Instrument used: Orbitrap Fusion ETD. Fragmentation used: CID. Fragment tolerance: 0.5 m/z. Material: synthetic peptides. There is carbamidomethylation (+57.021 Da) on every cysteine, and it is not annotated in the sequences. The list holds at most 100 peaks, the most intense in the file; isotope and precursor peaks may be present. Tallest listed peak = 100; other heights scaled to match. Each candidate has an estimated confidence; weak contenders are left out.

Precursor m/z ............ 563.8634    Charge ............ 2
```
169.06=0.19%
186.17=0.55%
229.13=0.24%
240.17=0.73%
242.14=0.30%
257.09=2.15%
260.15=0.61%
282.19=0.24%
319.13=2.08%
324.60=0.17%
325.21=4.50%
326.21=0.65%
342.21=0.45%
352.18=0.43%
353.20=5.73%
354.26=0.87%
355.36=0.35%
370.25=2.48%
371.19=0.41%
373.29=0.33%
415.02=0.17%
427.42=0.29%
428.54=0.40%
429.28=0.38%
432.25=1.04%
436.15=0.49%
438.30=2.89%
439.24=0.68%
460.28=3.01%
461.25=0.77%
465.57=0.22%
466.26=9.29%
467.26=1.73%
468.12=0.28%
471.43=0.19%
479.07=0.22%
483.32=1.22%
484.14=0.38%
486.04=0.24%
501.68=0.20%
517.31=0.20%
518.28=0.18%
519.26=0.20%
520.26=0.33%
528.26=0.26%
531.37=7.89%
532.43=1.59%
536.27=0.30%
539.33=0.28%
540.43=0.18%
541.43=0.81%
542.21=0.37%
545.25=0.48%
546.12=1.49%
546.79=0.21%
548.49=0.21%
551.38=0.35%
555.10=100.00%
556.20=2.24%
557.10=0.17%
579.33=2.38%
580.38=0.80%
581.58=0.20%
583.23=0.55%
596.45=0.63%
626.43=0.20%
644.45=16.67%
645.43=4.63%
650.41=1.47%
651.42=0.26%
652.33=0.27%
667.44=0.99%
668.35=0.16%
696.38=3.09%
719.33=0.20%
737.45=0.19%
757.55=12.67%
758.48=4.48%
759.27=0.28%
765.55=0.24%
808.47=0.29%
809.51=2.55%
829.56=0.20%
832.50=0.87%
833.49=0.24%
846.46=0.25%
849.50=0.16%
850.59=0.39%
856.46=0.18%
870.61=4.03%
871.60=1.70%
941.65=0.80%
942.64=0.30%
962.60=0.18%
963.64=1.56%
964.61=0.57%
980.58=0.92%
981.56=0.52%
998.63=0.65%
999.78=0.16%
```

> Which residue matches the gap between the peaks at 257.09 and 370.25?
Spacing 113.16 -> leucine or isoleucine (L/I), residue mass 113.08.

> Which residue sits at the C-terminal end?
K (lysine).

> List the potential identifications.
QGAIIIASLIK (confident, 99%)

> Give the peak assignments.
y4 at 460.28, y5 at 531.37, y6 at 644.45, y7 at 757.55, y8 at 870.61, b3 at 257.09, b4 at 370.25, b4-NH3 at 353.20, b5-NH3 at 466.26, b6-NH3 at 579.33, precursor-H2O++ at 555.10, b4-NH3 isotope at 354.26, b4 isotope at 371.19, y4 isotope at 461.25, b5-NH3 isotope at 467.26, y5 isotope at 532.43, b6-NH3 isotope at 580.38, y6 isotope at 645.43, y7 isotope at 758.48, y8 isotope at 871.60